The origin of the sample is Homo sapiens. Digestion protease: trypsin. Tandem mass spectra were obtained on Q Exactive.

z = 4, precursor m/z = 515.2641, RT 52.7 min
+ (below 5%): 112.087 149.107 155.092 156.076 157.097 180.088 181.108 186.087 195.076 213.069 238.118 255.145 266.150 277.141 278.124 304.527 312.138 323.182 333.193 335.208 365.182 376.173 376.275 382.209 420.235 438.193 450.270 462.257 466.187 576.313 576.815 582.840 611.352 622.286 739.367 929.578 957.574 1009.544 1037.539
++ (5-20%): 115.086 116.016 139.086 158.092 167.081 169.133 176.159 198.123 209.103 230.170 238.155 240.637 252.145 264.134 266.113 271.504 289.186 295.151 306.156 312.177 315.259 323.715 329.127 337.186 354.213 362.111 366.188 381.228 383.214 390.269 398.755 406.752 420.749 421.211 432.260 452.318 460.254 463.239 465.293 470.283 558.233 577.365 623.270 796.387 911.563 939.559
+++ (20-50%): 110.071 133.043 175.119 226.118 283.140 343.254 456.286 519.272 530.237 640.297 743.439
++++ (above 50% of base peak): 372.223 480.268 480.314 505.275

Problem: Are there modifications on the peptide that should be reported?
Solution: Yes. What should be reported: a TMT 6/10/11-plex tag on the N-terminus, phosphorylation on S5 and carbamidomethylation on C12.

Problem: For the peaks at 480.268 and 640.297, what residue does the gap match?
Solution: Gap: 160.029 | Match: cysteine (C) with carbamidomethylation | Residue mass: 160.031

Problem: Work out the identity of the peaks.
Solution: {"b2": 480.314, "y4": 480.268, "b5-H3PO4++": 372.223, "y1": 175.119, "y5": 640.297, "immonium H": 110.071, "b1": 343.254, "internal PQG": 283.140, "b7++": 519.272, "internal PQ": 226.118, "immonium C(cam)": 133.043, "b5-H3PO4": 743.439, "b7-H3PO4++": 470.283, "a2": 452.318, "y3": 383.214, "cleaved tag": 230.170, "y2-NH3": 295.151, "b6-H3PO4++": 420.749, "a1": 315.259, "internal PPS[Phospho]": 362.111, "y2": 312.177, "y4-NH3": 463.239, "y7": 796.387, "b3++": 289.186, "b7-H3PO4": 939.559, "internal AH": 209.103, "internal PQ-CO": 198.123, "y1-NH3": 158.092, "y5-NH3": 623.270, "b3": 577.365, "internal C[Carbamidomethyl]PA": 329.127, "y4++": 240.637, "internal PPS[Phospho]PV": 558.233, "internal PAH": 306.156, "y3-NH3": 366.188, "b5++": 421.211, "y5-NH3++": 312.138, "b7": 1037.539, "internal VPQG": 382.209, "b9-H3PO4++": 582.840, "b10-H3PO4++": 611.352, "a7": 1009.544, "y6": 739.367, "internal AH-CO": 181.108, "internal QG": 186.087, "internal GV": 157.097, "internal C[Carbamidomethyl]PAH": 466.187, "immonium R-NH3": 112.087, "y4-H2O": 462.257}

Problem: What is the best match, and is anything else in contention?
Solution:
#1 [TMT6plex]-LHPPS[Phospho]PVPQGVC[Carbamidomethyl]PAHR (99%)

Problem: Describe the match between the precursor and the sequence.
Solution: Error in ppm: +1.9 (calculated m/z 515.2631).

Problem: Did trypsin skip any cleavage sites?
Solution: None were missed.

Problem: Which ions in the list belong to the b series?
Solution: b1, b2, b3, b5 and b7.